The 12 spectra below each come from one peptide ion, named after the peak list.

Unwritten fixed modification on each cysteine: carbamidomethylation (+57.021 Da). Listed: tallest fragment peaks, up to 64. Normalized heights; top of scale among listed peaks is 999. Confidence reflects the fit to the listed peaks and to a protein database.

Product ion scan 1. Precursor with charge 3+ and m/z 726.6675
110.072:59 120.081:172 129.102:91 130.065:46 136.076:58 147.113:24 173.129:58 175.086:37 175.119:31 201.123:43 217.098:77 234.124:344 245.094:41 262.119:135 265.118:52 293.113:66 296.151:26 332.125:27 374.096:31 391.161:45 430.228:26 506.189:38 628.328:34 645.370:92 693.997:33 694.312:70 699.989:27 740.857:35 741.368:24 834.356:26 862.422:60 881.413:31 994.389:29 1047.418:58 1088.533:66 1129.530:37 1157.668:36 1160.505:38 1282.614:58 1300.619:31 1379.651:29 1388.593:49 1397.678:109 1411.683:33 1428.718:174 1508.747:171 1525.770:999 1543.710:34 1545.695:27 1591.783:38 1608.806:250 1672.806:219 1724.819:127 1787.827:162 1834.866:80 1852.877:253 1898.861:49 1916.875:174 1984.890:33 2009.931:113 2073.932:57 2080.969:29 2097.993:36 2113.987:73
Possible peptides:
- NFEDM(+15.99)PPSRPGSSDTSGRPK | 0.90
Fragment annotation: 120.081: imm(F), 129.102: y1-H2O+, 147.113: y1+, 234.124: a2+, 245.094: b2-NH3+, 262.119: b2+, 391.161: b3+, 506.189: b4+, 645.370: y6+, 1088.533: y11+, 1411.683: y14-NH3+, 1428.718: y14+, 1508.747: y15-NH3+, 1525.770: y15+, 1608.806: y16-CH4SO+, 1672.806: y16+, 1787.827: y17+, 1852.877: y18-CH4SO+, 1898.861: y18-H2O+, 1916.875: y18+

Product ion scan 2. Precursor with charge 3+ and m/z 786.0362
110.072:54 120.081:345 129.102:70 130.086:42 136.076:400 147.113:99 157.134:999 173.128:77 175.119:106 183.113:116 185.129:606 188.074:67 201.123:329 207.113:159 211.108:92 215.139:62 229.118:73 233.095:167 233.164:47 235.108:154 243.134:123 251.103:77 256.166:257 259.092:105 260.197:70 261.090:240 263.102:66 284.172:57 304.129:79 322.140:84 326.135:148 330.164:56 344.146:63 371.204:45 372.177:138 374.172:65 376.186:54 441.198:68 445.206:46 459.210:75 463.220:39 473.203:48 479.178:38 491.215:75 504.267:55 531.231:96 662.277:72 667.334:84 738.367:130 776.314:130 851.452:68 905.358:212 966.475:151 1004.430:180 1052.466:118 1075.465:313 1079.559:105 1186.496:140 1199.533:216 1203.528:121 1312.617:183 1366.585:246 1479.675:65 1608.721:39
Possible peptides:
- AIAYSLEELYQAVENMCSHK | 0.99
Fragment annotation: 110.072: imm(H), 129.102: y1-H2O+, 130.086: y1-NH3+, 136.076: imm(Y), 147.113: y1+, 157.134: a2+, 173.128: SL-CO internal, 183.113: SL-H2O internal, 185.129: b2+, 201.123: SL internal, 207.113: AY-CO internal, 211.108: VE-H2O internal, 215.139: LE-CO internal, 229.118: VE internal, 235.108: AY internal, 243.134: LE internal, 251.103: YS internal, 256.166: b3+, 259.092: EE internal, 284.172: y2+, 304.129: AYS-H2O internal, 322.140: AYS internal, 330.164: SLE internal, 371.204: y3+, 372.177: LEE internal, 459.210: SLEE internal, 531.231: y4+, 662.277: y5+, 776.314: y6+, 905.358: y7+, 1004.430: y8+, 1075.465: y9+, 1186.496: y10-NH3+, 1203.528: y10+, 1366.585: y11+, 1479.675: y12+, 1608.721: y13+

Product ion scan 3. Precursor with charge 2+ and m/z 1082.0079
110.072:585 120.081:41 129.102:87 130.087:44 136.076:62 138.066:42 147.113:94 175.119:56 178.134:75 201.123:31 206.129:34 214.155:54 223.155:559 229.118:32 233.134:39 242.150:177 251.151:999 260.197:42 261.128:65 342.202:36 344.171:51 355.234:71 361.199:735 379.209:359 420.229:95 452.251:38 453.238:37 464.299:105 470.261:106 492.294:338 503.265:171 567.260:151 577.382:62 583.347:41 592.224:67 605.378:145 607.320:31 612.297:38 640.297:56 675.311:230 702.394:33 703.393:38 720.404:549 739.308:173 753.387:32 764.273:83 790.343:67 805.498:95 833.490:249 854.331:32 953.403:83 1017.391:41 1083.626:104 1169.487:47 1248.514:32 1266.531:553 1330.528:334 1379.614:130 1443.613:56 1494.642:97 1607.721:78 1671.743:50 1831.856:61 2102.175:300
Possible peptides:
- HLQILDIPSEYDGDM(+15.99)CLK | 0.99
Fragment annotation: 110.072: imm(H), 129.102: y1-H2O+, 130.087: y1-NH3+, 136.076: imm(Y), 147.113: y1+, 201.123: LD-CO internal, 214.155: LQ-CO internal, 223.155: a2+, 229.118: LD internal, 242.150: LQ internal, 251.151: b2+, 260.197: y2+, 342.202: ILD internal, 355.234: LQI internal, 361.199: b3-H2O+, 379.209: b3+, 420.229: y3+, 464.299: a4+, 470.261: QILD internal, 492.294: b4+, 503.265: y4-CH4SO+, 567.260: y4+, 577.382: a5+, 592.224: PSEYD internal, 605.378: b5+, 675.311: y6-CH4SO+, 702.394: b6-H2O+, 720.404: b6+, 739.308: y6+, 790.343: y7-CH4SO+, 805.498: a7+, 833.490: b7+, 854.331: y7+, 953.403: y8-CH4SO+, 1266.531: y11-CH4SO+, 1330.528: y11+, 1379.614: y12-CH4SO+, 1443.613: y12+, 1494.642: y13-CH4SO+, 1607.721: y14-CH4SO+

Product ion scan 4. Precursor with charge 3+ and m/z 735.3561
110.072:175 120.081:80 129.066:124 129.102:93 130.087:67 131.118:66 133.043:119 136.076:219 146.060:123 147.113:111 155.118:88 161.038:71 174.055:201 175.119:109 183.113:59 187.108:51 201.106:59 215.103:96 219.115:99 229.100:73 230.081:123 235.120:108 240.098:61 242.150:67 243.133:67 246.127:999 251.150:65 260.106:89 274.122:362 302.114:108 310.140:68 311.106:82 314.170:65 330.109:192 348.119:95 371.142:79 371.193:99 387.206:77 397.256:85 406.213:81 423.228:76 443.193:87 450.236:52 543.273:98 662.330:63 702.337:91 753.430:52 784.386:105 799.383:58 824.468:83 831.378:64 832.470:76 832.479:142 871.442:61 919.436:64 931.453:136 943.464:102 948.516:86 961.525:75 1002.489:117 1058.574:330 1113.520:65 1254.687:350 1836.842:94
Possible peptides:
- CILEQMQQDPHALQDHLK | 0.90
Fragment annotation: 110.072: imm(H), 129.102: y1-H2O+, 130.087: y1-NH3+, 133.043: a1+, 147.113: y1+, 246.127: a2+, 274.122: b2+, 371.193: LEQ internal, 387.206: b3+, 397.256: y3+, 662.330: PHALQD internal, 753.430: y6+, 824.468: y7+, 961.525: y8+, 1058.574: y9+

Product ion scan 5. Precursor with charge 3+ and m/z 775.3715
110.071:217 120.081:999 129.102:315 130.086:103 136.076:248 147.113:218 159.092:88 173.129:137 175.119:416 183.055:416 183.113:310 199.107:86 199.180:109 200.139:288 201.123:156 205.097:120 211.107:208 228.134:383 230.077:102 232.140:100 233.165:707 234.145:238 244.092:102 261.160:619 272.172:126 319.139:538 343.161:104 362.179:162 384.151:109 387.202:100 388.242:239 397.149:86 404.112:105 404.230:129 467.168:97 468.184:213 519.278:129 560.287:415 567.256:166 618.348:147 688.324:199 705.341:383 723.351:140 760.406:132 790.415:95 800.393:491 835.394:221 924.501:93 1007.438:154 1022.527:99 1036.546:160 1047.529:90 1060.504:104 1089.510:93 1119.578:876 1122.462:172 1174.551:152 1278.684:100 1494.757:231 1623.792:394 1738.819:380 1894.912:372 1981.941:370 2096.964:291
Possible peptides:
- LNDSGVDESETIILDYGDGRR | 0.99
Fragment annotation: 136.076: imm(Y), 175.119: y1+, 200.139: a2+, 211.107: b2-NH3+, 228.134: b2+, 230.077: GDG internal, 343.161: b3+, 362.179: y6++, 388.242: y3+, 560.287: y5+, 705.341: y6-H2O+, 723.351: y6+, 1047.529: y9-NH3+, 1278.684: y11+, 1494.757: y13+, 1623.792: y14+, 1738.819: y15+, 1894.912: y17+, 1981.941: y18+, 2096.964: y19+

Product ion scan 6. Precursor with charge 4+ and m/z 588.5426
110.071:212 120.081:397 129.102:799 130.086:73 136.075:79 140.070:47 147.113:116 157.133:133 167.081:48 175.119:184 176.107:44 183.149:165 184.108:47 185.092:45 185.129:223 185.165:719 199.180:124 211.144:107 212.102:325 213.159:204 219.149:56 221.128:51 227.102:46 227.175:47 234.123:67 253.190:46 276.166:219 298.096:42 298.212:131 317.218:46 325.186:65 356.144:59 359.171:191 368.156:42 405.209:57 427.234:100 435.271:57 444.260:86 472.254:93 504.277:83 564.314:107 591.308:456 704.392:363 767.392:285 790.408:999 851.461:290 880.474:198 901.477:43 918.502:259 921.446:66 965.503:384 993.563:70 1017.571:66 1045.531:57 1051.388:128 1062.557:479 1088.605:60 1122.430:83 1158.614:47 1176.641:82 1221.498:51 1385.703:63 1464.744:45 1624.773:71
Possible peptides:
- IVFTEHCFNDAVKPEEIFR | 0.99
Fragment annotation: 110.071: imm(H), 120.081: imm(F), 175.119: y1+, 185.165: a2+, 213.159: b2+, 356.144: PEE internal, 368.156: TEH internal, 435.271: y3+, 564.314: y4+, 790.408: y6+, 901.477: y7-NH3+, 918.502: y7+, 1017.571: y8+, 1088.605: y9+, 1464.744: y12+, 1624.773: y13+

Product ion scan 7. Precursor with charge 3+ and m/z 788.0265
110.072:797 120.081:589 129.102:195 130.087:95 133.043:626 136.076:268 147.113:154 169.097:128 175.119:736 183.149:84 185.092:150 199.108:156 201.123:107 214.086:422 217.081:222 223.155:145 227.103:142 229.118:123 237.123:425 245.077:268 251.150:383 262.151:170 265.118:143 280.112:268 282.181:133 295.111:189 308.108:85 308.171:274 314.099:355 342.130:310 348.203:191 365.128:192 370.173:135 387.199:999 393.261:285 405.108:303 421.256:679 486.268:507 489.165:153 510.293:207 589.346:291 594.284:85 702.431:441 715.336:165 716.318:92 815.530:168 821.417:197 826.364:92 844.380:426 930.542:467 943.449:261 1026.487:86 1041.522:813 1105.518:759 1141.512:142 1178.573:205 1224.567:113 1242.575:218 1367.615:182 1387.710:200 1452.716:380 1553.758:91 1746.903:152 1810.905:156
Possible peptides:
- DECFGVTTPLHPESLLEM(+15.99)DR | 0.90
Fragment annotation: 110.072: imm(H), 120.081: imm(F), 133.043: imm(C(cam)), 175.119: y1+, 217.081: a2+, 245.077: b2+, 348.203: PLH internal, 365.128: CFG internal, 405.108: b3+, 1041.522: y9-CH4SO+, 1105.518: y9+, 1178.573: y10-CH4SO+, 1224.567: y10-H2O+, 1242.575: y10+, 1452.716: y12+, 1553.758: y13+, 1746.903: y16-CH4SO+, 1810.905: y16+

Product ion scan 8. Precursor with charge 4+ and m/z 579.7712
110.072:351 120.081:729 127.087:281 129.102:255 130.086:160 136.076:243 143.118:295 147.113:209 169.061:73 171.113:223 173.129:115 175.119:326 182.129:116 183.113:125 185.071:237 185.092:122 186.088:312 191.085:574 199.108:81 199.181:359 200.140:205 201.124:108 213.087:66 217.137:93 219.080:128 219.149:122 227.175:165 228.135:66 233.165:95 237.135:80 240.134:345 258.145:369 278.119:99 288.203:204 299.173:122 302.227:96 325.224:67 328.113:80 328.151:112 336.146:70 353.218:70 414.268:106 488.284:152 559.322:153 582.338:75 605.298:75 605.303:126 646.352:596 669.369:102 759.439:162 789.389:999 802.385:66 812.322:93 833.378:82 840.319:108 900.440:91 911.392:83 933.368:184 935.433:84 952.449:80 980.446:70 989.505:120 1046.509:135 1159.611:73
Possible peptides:
- M(+15.99)APDDLDM(+15.99)HVIYDVSHNIAK | 0.90
Fragment annotation: 110.072: imm(H), 129.102: y1-H2O+, 130.086: y1-NH3+, 136.076: imm(Y), 147.113: y1+, 191.085: a2+, 200.140: y2-H2O+, 201.124: y2-NH3+, 219.080: b2+, 582.338: y5+, 669.369: y6+, 1159.611: y10+

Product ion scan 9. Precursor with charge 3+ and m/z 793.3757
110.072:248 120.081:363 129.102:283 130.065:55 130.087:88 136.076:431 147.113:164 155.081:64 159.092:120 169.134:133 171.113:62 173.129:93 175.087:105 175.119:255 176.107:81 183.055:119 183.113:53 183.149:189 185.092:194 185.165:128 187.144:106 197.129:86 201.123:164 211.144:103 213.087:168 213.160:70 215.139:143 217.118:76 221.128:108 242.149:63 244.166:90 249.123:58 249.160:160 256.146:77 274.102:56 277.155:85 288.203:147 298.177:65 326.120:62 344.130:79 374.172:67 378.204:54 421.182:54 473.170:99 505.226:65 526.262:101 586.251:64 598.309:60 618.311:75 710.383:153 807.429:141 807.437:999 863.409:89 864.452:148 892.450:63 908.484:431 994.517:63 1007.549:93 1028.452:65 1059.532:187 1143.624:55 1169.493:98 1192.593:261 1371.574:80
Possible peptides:
- DPMELYHGPEW(+15.99)VTPLATSYR | 0.95
Fragment annotation: 110.072: imm(H), 136.076: imm(Y), 155.081: GP internal, 159.092: imm(W), 173.129: VT-CO internal, 175.119: y1+, 183.113: VT-H2O internal, 183.149: PL-CO internal, 185.092: a2+, 201.123: VT internal, 211.144: PL internal, 213.087: b2+, 249.160: LY-CO internal, 277.155: LY internal, 298.177: VTP internal, 326.120: b3-H2O+, 344.130: b3+, 374.172: MEL internal, 421.182: HGPE internal, 473.170: b4+, 526.262: y4+, 586.251: b5+, 710.383: y6+, 807.437: y7+, 908.484: y8+, 1007.549: y9+, 1169.493: b10+, 1192.593: y10-NH3+, 1371.574: b11+

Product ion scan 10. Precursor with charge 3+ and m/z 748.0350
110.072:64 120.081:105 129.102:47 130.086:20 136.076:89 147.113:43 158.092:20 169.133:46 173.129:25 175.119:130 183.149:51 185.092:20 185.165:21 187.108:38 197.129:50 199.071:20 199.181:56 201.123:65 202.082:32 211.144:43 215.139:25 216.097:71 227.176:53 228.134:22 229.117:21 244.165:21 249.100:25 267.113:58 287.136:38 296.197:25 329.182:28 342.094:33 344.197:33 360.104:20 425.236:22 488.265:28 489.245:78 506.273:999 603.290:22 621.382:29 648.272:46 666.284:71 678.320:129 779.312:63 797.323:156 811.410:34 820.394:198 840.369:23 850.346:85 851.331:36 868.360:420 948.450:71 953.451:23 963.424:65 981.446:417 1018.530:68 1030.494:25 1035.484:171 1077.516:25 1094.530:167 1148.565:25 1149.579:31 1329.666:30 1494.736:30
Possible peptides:
- EHGDLNMAILLSQAAGDPSFR | 0.99
Fragment annotation: 110.072: imm(H), 120.081: imm(F), 158.092: y1-NH3+, 173.129: LS-CO internal, 175.119: y1+, 185.092: PS internal, 199.181: IL-CO internal, 201.123: LS internal, 216.097: SQ internal, 227.176: IL internal, 228.134: LN internal, 229.117: DL internal, 249.100: b2-H2O+, 287.136: SQA internal, 329.182: LSQ internal, 488.265: y4-H2O+, 489.245: y4-NH3+, 506.273: y4+, 603.290: y5-H2O+, 648.272: b6-H2O+, 666.284: b6+, 678.320: y6+, 779.312: b7-H2O+, 797.323: b7+, 811.410: b16++, 820.394: y8+, 840.369: a8+, 850.346: b8-H2O+, 851.331: b8-NH3+, 868.360: b8+, 948.450: y9+, 953.451: a9+, 981.446: b9+, 1035.484: y10+, 1094.530: b10+, 1148.565: y11+

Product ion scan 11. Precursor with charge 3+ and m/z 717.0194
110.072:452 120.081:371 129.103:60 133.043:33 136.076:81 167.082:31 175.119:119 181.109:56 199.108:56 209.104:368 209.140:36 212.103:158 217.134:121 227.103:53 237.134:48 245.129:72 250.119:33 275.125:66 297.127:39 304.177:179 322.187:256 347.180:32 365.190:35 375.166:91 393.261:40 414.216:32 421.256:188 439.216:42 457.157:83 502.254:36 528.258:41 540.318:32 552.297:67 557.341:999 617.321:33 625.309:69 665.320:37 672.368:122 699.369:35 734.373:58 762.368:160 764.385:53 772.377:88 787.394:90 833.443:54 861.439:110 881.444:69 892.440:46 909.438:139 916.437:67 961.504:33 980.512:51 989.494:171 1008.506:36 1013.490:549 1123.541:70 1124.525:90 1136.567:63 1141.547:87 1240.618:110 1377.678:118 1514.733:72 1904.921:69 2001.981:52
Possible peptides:
- FPNYLHHVQPEDDPLATR | 0.99
Fragment annotation: 110.072: imm(H), 120.081: imm(F), 136.076: imm(Y), 175.119: y1+, 199.108: PE-CO internal, 209.140: HV-CO internal, 212.103: PN internal, 217.134: a2+, 227.103: PE internal, 237.134: HV internal, 245.129: b2+, 275.125: HH internal, 365.190: HVQ internal, 375.166: PNY internal, 414.216: YLH internal, 457.157: PEDD internal, 502.254: HHVQ internal, 528.258: NYLH internal, 540.318: y5-NH3+, 557.341: y5+, 625.309: PNYLH internal, 672.368: y6+, 762.368: PNYLHH internal, 772.377: b6+, 787.394: y7+, 881.444: a7+, 909.438: b7+, 916.437: y8+, 980.512: a8+, 1008.506: b8+, 1013.490: y9+, 1123.541: y10-H2O+, 1124.525: y10-NH3+, 1136.567: b9+, 1141.547: y10+, 1240.618: y11+, 1377.678: y12+, 1514.733: y13+, 1904.921: y16+, 2001.981: y17+

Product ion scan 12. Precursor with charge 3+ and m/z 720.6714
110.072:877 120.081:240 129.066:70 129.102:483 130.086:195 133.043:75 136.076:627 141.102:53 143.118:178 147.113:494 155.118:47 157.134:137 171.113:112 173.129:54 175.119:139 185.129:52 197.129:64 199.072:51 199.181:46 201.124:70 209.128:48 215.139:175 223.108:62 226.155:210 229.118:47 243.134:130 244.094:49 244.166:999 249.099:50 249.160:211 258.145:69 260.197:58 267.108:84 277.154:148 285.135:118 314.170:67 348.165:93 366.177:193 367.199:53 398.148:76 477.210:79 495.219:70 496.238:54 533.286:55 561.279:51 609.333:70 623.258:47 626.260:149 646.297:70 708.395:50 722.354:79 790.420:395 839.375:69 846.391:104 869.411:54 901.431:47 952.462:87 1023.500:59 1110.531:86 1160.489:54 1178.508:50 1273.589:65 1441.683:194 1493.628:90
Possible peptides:
- IYFHGNNMNSLMEHIDPK | 0.90
Fragment annotation: 110.072: imm(H), 120.081: imm(F), 129.102: y1-H2O+, 130.086: y1-NH3+, 136.076: imm(Y), 147.113: y1+, 173.129: SL-CO internal, 201.124: SL internal, 226.155: y2-H2O+, 229.118: ID internal, 244.166: y2+, 249.099: EH-H2O internal, 249.160: a2+, 267.108: EH internal, 277.154: b2+, 285.135: FH internal, 366.177: HID internal, 398.148: MEH internal, 495.219: EHID internal, 533.286: a4+, 561.279: b4+, 609.333: y5+, 646.297: b11++, 846.391: b7+, 869.411: y7+, 1160.489: b10-H2O+, 1178.508: b10+, 1273.589: b11-H2O+

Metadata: Species in the dataset: Spodoptera frugiperda and Trichoplusia ni. Digestion of the proteins employed trypsin. Where isotope peaks gave a fragment's charge, it was converted to its singly charged m/z.